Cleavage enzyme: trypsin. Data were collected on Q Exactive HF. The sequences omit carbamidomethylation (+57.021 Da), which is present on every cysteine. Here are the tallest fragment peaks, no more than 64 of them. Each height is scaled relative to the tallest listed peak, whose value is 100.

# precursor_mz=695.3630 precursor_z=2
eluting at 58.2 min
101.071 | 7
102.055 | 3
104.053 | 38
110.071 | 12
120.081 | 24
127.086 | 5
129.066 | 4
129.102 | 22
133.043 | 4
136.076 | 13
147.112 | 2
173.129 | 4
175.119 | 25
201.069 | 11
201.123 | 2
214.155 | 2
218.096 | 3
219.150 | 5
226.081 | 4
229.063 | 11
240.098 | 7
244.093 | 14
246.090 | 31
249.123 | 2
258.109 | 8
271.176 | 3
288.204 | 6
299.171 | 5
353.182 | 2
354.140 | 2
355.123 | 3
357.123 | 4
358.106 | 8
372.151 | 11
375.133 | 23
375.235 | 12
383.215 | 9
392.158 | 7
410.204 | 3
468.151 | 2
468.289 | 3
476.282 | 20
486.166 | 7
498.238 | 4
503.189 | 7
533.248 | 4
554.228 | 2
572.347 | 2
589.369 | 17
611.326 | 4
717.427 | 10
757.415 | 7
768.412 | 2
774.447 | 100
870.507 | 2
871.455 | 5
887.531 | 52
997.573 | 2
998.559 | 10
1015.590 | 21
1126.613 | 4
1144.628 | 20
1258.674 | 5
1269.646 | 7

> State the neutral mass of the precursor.
By the relation M = (m/z − 1.00728) × 2, M is 1388.711 Da.

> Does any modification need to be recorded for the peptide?
No, none to report.

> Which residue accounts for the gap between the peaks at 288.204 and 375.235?
The separation is 87.031, consistent with serine (S) at residue mass 87.032.

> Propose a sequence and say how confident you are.
MNEQLGQLTSLR
Certainty: 99%
Alternatives: none in contention

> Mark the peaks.
175.119 = y1; 288.204 = y2; 375.235 = y3; 476.282 = y4; 589.369 = y5; 717.427 = y6; 774.447 = y7; 887.531 = y8; 1015.590 = y9; 1144.628 = y10; 1258.674 = y11; 246.090 = b2; 375.133 = b3; 503.189 = b4; 271.176 = y2-NH3; 757.415 = y7-NH3; 870.507 = y8-NH3; 997.573 = y9-H2O; 998.559 = y9-NH3; 1126.613 = y10-H2O; 229.063 = b2-NH3; 357.123 = b3-H2O; 358.106 = b3-NH3; 486.166 = b4-NH3; 218.096 = a2; 173.129 = int SL-CO; 201.123 = int SL; 226.081 = int NE-H2O; 240.098 = int EQ-H2O; 244.093 = int NE; 258.109 = int EQ; 299.171 = int QLG; 354.140 = int NEQ-H2O; 372.151 = int NEQ; 101.071 = Imm-Q; 102.055 = Imm-E; 104.053 = Imm-M

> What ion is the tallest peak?
m/z 774.447: y7, the last 7 residues (GQLTSLR), charge 1+.

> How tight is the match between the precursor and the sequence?
The calculated value is m/z 695.3614, and the resulting error is +2.3 ppm.

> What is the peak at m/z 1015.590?
For m/z 1015.590, the assignment is y9: the last 9 residues (QLGQLTSLR), charge 1+.